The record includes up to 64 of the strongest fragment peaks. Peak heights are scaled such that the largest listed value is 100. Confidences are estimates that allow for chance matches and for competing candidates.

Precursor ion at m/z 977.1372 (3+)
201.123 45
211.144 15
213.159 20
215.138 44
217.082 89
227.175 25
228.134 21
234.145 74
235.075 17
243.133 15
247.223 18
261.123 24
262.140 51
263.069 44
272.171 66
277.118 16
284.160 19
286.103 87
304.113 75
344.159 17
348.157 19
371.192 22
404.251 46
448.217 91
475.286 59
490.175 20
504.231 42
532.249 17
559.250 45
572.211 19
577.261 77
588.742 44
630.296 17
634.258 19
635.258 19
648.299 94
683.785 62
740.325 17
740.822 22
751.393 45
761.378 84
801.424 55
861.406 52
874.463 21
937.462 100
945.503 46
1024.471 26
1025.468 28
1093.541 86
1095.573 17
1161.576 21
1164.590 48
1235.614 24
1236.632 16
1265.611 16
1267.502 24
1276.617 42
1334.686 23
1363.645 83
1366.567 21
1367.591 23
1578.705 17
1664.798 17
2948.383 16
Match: SESLSPYTTWLSTISDTDALLAEWDK 0.99
Modifications: none
Chemical formula: C131H197N29O47
Intensity explained: 46%
Bond coverage: 14 of 25
Species: Homo sapiens
Assigned peaks: y5 at 648.30, y3 at 448.22, b2 at 217.08, b3-18 at 286.10, y6 at 761.38, y12 at 1363.65, y4 at 577.26, b3 at 304.11, y2 at 262.14, y8 at 945.50, y4-18 at 559.25, int(SL) at 201.12, int(TI) at 215.14, b5 at 504.23, y11 at 1276.62, int(LL) at 227.18, int(PY) at 261.12, y7 at 874.46, y10 at 1161.58, int(SPY) at 348.16, y5-18 at 630.30, y15 at 1664.80, b11 at 1265.61

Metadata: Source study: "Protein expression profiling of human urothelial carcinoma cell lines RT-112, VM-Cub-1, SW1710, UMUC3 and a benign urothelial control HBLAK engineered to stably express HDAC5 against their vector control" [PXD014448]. The sample material stems from Homo sapiens. Sample details: strain: RT-112; material: cultured cells; genotype: HDAC5 overexpression (lentiviral); health: urothelial carcinoma; medium: DMEM GlutaMAX with 10% fetal calf serum. Protein cleavage by trypsin. Instrument and fragmentation method: Q Exactive, HCD.